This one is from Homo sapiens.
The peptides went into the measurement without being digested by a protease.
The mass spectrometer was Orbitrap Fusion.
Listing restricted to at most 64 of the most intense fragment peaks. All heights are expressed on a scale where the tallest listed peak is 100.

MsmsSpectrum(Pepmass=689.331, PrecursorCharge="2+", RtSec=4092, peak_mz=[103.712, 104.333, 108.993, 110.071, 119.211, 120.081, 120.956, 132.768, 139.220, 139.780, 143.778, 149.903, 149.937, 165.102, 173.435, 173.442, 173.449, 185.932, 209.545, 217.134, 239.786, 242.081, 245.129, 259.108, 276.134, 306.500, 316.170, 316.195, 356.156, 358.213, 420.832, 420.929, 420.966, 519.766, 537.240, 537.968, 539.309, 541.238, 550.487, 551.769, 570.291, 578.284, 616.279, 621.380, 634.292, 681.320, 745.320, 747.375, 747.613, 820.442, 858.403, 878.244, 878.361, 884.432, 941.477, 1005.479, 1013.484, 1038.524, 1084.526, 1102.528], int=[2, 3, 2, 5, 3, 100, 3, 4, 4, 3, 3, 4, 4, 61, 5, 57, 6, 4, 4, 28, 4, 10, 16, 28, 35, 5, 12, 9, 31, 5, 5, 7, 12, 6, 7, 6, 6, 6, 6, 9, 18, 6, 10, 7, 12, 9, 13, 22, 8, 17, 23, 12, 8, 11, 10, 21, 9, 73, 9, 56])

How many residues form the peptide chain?
It has 11 residues.

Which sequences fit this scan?
FQPFLEM[+15.9949]IHEA
Confidence: 0.99
Other possibilities: nothing close

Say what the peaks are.
* 110.07 = imm(H)
* 120.08 = imm(F)
* 259.11 = b2-NH3
* 276.13 = b2
* 356.16 = y3
* 358.21 = internal PFL
* 519.77 = y9-CH4SO^2+
* 537.24 = internal FLEM[+15.9949]
* 551.77 = y9^2+
* 616.28 = y5
* 634.29 = internal PFLEM[+15.9949]
* 681.32 = y6-CH4SO
* 745.32 = y6
* 747.38 = internal PFLEM[+15.9949]I
* 858.40 = y7
* 941.48 = y8-CH4SO
* 1005.48 = y8
* 1038.52 = y9-CH4SO
* 1084.53 = y9-H2O
* 1102.53 = y9

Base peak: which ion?
The ion imm(F) gives the peak at m/z 120.081; it corresponds to the immonium ion of phenylalanine.

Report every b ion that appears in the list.
b2.